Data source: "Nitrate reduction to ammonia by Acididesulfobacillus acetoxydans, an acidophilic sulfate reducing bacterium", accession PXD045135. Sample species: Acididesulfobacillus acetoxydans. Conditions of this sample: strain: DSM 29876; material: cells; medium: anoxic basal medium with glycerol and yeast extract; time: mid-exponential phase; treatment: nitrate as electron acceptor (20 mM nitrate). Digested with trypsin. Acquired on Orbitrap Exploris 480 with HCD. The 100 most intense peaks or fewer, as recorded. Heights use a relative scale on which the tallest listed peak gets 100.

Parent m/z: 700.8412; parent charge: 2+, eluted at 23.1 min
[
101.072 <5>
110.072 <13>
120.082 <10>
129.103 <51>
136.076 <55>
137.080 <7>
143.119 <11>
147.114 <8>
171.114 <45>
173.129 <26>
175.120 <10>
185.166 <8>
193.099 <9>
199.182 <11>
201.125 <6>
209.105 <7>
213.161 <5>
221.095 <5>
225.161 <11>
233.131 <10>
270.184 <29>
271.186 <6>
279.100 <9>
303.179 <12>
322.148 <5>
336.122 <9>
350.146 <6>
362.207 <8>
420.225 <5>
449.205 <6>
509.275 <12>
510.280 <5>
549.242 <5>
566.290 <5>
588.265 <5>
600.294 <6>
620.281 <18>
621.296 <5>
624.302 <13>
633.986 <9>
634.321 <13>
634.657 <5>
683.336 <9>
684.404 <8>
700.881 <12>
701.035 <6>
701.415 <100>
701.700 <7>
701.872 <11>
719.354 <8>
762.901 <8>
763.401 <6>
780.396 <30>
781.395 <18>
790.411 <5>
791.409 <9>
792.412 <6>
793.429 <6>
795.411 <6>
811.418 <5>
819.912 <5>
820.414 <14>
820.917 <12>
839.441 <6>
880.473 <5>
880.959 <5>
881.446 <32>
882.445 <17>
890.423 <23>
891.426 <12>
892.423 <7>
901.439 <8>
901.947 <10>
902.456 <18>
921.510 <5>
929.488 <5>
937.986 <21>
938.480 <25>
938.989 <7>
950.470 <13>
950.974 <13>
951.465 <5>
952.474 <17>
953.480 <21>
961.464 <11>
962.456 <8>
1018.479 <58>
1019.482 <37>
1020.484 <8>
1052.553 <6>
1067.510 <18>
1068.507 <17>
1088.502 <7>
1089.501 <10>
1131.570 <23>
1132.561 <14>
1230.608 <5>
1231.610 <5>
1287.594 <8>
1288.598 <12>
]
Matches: {"LGYDATGVDFSQK": 0.99}
Mass error: +4.2 ppm; Share of listed intensity explained: 32%; Bonds covered: 10 of 12; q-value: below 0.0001; Neutral mass: 1399.668 Da
Peak labels: Imm-Q = 101.072, Imm-F = 120.082, y1-H2O = 129.103, Imm-Y = 136.076, Imm-Y 13C = 137.080, a2 = 143.119, y1 = 147.114, b2 = 171.114, internal-GYD = 336.122, y3 = 362.207, b4 = 449.205, y4 = 509.275, y4 13C = 510.280, b6 = 621.296, y5 = 624.302, y7 = 780.396, y7 13C = 781.395, y8 = 881.446, y8 13C = 882.445, y9 = 952.474, y10 = 1067.510, y10 13C = 1068.507, y12 = 1287.594, y12 13C = 1288.598
Another precursor seems to contribute: VAVLGAGNVAMDGAR, 2+, precursor 700.87. Ions: y1 = 175.120, b3 = 270.184, y3 = 303.179, y7 = 719.354, y9 = 890.423, y10 = 961.464, y11 = 1018.479, y12 = 1131.570